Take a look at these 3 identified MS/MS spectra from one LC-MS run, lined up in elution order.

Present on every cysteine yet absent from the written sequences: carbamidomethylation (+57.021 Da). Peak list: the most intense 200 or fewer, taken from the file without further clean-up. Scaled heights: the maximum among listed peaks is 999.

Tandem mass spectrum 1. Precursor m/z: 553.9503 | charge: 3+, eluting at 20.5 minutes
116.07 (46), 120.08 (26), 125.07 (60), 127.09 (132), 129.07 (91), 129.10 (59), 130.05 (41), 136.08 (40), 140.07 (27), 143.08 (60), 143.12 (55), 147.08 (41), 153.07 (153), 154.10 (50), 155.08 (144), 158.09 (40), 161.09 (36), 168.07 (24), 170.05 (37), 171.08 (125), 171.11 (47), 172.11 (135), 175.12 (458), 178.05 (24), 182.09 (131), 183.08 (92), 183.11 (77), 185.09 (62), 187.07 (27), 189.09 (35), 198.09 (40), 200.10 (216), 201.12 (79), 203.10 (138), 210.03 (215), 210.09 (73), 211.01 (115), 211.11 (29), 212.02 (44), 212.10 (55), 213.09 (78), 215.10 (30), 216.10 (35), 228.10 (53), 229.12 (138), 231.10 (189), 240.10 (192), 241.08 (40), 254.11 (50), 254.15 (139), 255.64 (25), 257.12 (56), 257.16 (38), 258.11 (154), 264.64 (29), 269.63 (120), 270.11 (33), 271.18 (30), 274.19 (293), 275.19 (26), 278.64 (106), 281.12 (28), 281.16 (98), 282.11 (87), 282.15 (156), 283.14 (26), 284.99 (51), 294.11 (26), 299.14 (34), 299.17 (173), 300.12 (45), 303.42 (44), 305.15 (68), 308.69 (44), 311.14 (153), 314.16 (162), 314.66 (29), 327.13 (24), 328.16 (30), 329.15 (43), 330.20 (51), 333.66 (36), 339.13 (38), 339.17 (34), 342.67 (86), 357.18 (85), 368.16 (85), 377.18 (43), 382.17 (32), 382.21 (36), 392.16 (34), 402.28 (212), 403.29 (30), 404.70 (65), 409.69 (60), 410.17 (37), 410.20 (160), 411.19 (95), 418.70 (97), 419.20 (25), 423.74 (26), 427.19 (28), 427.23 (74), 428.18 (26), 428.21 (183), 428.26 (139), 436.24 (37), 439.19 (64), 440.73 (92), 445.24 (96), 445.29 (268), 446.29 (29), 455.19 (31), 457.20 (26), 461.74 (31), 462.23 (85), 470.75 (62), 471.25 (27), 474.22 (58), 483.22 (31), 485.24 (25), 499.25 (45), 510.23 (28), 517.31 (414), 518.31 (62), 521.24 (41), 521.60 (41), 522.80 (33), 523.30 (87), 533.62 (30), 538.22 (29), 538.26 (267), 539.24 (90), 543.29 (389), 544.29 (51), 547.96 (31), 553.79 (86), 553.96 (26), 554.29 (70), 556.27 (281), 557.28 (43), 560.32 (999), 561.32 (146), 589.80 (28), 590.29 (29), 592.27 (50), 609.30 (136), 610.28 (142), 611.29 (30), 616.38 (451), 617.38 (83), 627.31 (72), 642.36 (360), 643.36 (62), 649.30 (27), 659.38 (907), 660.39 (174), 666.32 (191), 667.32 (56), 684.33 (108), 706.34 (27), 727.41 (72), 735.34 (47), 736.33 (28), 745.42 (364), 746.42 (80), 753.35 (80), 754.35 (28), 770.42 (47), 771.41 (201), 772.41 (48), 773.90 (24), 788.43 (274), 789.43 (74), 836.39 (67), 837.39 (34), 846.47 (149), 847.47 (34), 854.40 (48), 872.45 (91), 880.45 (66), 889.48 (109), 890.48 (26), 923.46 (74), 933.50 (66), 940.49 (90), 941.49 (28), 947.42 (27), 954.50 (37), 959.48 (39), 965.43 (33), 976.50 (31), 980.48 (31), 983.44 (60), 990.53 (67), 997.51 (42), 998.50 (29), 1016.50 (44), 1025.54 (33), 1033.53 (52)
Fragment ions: 175.12 y1 +R | 274.19 y2 +V | 445.29 y3 +K(carb) | 560.32 y4 +D | 659.38 y5 +V | 330.20 y5^2 | 788.43 y6 +E | 889.48 y7 +T | 445.24 y7^2 | 976.50 y8 +S | 1033.53 y9 +G | 200.10 b2 +QA | 299.17 b3 +V | 428.21 b4 +E | 556.27 b5 +Q | 627.31 b6 +A | 684.33 b7 +G | 158.09 y1-17 | 257.16 y2-17 | 428.26 y3-17 | 543.29 y4-17 | 642.36 y5-17 | 770.42 y6-18 | 771.41 y6-17 | 872.45 y7-17 | 436.24 y7-18^2 | 959.48 y8-17 | 1016.50 y9-17 | 182.09 b2-18 | 183.08 b2-17 | 281.16 b3-18 | 282.15 b3-17 | 410.20 b4-18 | 411.19 b4-17 | 538.26 b5-18 | 539.24 b5-17 | 609.30 b6-18 | 610.28 b6-17 | 666.32 b7-18 | 854.40 b9-18 | 983.44 b10-18 | 172.11 a2 | 271.18 a3 | 129.07 AG internal | 143.12 AV-28 internal | 161.09 ST-28 internal | 171.08 ST-18 internal | 171.11 AV internal | 189.09 ST internal | 198.09 AGS-18 internal | 201.12 VE-28 internal | 203.10 TE-28 internal | 211.11 VE-18 internal | 213.09 TE-18 internal | 215.10 VD internal | 216.10 AGS internal | 229.12 VE internal | 231.10 TE internal | 240.10 EQ-18 internal | 257.12 QAG internal | 258.11 EQ internal | 311.14 EQA-18 internal | 329.15 EQA internal | 339.17 VEQ-18 internal | 357.18 VEQ internal | 275.19 y2 isotope | 446.29 y3 isotope | 544.29 y4-17 isotope | 557.28 b5 isotope | 561.32 y4 isotope | 611.29 b6-17 isotope | 643.36 y5-17 isotope | 660.39 y5 isotope | 667.32 b7-18 isotope | 772.41 y6-17 isotope | 789.43 y6 isotope | 890.48 y7 isotope
Proposed peptide: QAVEQAGSTEVDK(carb)VR (prob. 0.90)
PTMs: carbamylation on K13 | Species: Candidatus Nitrospira

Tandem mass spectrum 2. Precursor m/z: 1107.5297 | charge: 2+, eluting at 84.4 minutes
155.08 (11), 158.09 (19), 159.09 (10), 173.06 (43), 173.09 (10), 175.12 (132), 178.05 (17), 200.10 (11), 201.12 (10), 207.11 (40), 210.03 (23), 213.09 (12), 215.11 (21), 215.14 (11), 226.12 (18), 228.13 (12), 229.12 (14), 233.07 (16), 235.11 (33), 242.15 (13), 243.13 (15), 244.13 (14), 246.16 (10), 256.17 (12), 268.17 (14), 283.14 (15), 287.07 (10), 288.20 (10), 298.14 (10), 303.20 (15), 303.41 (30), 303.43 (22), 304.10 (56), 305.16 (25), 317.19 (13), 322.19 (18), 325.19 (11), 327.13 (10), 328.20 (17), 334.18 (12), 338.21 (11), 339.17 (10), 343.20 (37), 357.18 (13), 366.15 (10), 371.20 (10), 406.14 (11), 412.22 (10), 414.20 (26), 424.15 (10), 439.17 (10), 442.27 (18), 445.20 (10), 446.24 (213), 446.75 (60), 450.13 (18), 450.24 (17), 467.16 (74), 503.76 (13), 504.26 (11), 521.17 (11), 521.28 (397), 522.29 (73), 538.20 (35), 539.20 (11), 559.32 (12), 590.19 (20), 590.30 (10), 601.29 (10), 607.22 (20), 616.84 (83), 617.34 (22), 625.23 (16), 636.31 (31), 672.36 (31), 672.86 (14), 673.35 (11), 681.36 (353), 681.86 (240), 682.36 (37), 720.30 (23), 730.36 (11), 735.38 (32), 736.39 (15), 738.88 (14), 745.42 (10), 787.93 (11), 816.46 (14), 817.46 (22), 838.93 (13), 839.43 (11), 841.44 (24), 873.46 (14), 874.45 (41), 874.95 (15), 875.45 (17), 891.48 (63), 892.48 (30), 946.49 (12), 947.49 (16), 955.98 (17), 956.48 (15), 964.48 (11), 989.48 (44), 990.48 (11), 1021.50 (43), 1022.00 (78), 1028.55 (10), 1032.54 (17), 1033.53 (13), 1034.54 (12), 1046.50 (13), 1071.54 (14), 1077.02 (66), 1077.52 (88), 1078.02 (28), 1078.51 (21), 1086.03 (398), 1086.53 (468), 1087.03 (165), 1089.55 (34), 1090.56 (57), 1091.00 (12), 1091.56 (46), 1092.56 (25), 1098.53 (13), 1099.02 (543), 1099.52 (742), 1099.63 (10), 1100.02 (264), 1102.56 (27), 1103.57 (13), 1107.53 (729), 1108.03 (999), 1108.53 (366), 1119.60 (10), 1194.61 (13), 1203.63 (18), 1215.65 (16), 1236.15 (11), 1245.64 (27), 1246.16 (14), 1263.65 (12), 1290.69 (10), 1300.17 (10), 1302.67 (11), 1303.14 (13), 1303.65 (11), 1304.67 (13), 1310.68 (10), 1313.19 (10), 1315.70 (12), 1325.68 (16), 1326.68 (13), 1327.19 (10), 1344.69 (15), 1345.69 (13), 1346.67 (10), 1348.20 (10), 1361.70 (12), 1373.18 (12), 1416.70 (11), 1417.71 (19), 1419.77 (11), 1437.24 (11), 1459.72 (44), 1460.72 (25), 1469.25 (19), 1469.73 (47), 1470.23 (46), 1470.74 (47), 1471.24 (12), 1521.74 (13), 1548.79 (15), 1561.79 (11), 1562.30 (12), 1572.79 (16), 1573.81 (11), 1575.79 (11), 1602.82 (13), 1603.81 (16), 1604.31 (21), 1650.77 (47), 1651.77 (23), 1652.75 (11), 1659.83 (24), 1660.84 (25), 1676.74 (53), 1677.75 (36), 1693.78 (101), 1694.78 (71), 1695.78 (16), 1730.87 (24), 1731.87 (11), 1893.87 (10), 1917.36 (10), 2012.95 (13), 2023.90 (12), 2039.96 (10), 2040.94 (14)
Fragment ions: 175.12 y1 +R | 322.19 y2 +F | 450.24 y3 +Q | 521.28 y4 +A | 636.31 y5 +D | 735.38 y6 +V | 891.48 y7 +R | 1119.60 y9 +ID | 616.84 y10^2 +L | 681.36 y11^2 +E | 738.88 y12^2 +D | 838.93 y14^2 +SI | 874.45 y15^2 +A | 955.98 y16^2 +Y | 1021.50 y17^2 +M | 173.06 b1 +(carb)-E | 304.10 b2 +M | 467.16 b3 +Y | 538.20 b4 +A | 625.23 b5 +S | 1693.78 b14 | 158.09 y1-17 | 305.16 y2-17 | 873.46 y7-18 | 989.48 y8-17 | 1102.56 y9-17 | 1215.65 y10-17 | 1344.69 y11-17 | 672.36 y11-18^2 | 1459.72 y12-17 | 730.36 y12-17^2 | 1572.79 y13-17 | 1659.83 y14-17 | 1730.87 y15-17 | 607.22 b5-18 | 720.30 b6-18 | 1676.74 b14-17 | 439.17 a3 | 1098.53 precursor-18^2 | 1099.02 precursor-17^2 | 1107.53 precursor^2 | 200.10 AQ internal | 201.12 SI internal | 207.11 YA-28 internal | 215.14 EL-28 internal | 229.12 ID internal | 235.11 YA internal | 243.13 EL internal | 366.15 MYA internal | 371.20 DRV internal | 414.20 VDAQ internal | 522.29 y4 isotope | 539.20 b4 isotope | 617.34 y10^2 isotope | 672.86 y11-18^2 isotope | 681.86 y11^2 isotope | 682.36 y11^2 2nd isotope | 839.43 y14^2 isotope | 874.95 y15^2 isotope | 875.45 y15^2 2nd isotope | 892.48 y7 isotope | 956.48 y16^2 isotope | 990.48 y8-17 isotope | 1022.00 y17^2 isotope | 1099.52 precursor-17^2 isotope | 1100.02 precursor-17^2 2nd isotope | 1103.57 y9-17 isotope | 1108.03 precursor^2 isotope | 1108.53 precursor^2 2nd isotope | 1345.69 y11-17 isotope | 1460.72 y12-17 isotope | 1660.84 y14-17 isotope | 1677.75 b14-17 isotope | 1694.78 b14 isotope | 1695.78 b14 2nd isotope | 1731.87 y15-17 isotope
Proposed peptide: (carb)-EMYASIDELIDRVDAQFR (prob. 0.90)
PTMs: carbamylation on the N-terminus | Species: Candidatus Nitrospira

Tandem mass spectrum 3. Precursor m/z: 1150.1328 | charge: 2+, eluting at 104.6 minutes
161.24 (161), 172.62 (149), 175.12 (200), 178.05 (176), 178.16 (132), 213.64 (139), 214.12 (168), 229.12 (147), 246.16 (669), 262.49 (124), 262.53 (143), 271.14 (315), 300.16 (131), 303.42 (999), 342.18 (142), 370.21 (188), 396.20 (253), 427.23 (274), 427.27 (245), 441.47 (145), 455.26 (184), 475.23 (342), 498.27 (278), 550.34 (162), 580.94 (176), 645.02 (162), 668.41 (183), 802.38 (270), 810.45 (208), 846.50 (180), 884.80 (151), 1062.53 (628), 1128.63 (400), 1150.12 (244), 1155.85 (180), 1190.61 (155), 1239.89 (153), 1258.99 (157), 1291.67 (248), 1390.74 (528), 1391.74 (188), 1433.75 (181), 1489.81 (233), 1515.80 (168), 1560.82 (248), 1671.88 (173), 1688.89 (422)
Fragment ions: 175.12 y1 +R | 246.16 y2 +A | 475.23 y5 +GGD | 802.38 y8 +NNV | 1062.53 y10 +FI | 1190.61 y11 +K | 1291.67 y12 +T | 1390.74 y13 +V | 1489.81 y14 +V | 1560.82 y15 +A | 1688.89 y16 +Q | 214.12 b2 +(carb)-LG | 271.14 b3 +G | 370.21 b4 +V | 427.23 b5 +G | 498.27 b6 +A | 810.45 b9 +IQA | 1671.88 y16-17 | 342.18 INN internal | 1391.74 y13 isotope
Proposed peptide: (carb)-LGGVGAIQAVVTKFINNVGGDAR (prob. 0.85)
PTMs: carbamylation on the N-terminus | Species: Candidatus Nitrospira

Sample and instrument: Origin (species): Candidatus Nitrospira inopinata. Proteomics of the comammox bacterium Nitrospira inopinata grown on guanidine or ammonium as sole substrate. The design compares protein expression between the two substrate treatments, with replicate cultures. Protein cleavage by trypsin. Tandem mass spectra were obtained on Q Exactive HF by means of HCD fragmentation.